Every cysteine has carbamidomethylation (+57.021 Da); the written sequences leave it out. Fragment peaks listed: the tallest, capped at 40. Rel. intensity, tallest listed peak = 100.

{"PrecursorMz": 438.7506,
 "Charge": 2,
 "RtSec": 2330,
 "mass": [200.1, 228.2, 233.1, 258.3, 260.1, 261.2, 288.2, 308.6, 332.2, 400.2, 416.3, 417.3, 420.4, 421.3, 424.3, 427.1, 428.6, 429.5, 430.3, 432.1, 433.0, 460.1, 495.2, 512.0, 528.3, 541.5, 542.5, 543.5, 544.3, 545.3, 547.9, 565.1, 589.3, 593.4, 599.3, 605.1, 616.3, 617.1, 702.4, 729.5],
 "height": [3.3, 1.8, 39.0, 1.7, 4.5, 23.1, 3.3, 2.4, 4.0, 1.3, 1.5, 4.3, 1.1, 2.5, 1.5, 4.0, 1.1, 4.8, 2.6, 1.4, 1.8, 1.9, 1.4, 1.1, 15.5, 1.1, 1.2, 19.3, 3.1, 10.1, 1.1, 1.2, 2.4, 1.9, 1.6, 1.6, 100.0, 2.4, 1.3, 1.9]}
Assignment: FIAQELR [70%]; or FIAQEIR [30%]
The sequence fits with Ile and with Leu.
Measured neutral mass: 875.487 Da
Fragment matches for the leading candidate: 616.3 [y5]; 233.1 [a2]; 261.2 [b2]; 528.3 [y4-NH3]; 545.3 [y4]; 417.3 [y3]; 332.2 [b3]; 288.2 [y2]; 308.6 [y5^2]; 589.3 [b5]

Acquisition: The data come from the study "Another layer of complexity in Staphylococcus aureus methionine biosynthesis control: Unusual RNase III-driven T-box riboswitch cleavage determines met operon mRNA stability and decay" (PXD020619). Taxon: Staphylococcus aureus subsp. aureus str. Newman. Experimental condition: strain: Newman; material: cells; medium: chemically defined medium without methionine; treatment: methionine addition after methionine deprivation; dose: 10 mM methionine; time: 60 min after methionine addition; method: Orbitrap Elite, label-free. Protease for the digest: trypsin. The peptide ions were fragmented by CID. The fragment scans are low resolution (about ±0.5 m/z).